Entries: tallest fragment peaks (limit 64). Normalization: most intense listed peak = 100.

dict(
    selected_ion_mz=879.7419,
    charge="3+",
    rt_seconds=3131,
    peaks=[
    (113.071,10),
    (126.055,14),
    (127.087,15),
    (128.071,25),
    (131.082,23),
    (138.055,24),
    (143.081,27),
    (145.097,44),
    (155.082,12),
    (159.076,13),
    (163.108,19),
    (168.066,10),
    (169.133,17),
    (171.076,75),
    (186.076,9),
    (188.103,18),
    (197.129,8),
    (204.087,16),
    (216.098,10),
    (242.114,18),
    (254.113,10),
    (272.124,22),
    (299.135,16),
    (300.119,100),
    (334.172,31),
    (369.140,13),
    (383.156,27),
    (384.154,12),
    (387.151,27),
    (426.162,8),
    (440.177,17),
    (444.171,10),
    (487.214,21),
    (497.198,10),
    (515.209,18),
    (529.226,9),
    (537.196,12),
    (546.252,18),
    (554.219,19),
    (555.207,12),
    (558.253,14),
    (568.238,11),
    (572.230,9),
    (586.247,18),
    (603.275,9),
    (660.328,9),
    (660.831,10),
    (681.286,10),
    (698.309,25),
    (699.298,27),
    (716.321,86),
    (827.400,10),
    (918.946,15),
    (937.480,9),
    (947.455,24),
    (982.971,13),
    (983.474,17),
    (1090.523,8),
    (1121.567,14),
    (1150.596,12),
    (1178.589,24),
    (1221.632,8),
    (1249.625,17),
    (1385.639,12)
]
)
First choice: no reliable match
Neutral mass: 2636.204 Da

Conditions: Organism: Mus musculus. Tissue proteins digested, glycopeptides enriched and desialylated (sialidase), optionally fractionated on ODS; analysed on monolithic column nanoLC with LTQ Orbitrap Velos, data-dependent HCD. Recorded for this sample: material: kidney. For digestion, trypsin was used. Run on LTQ Orbitrap Velos.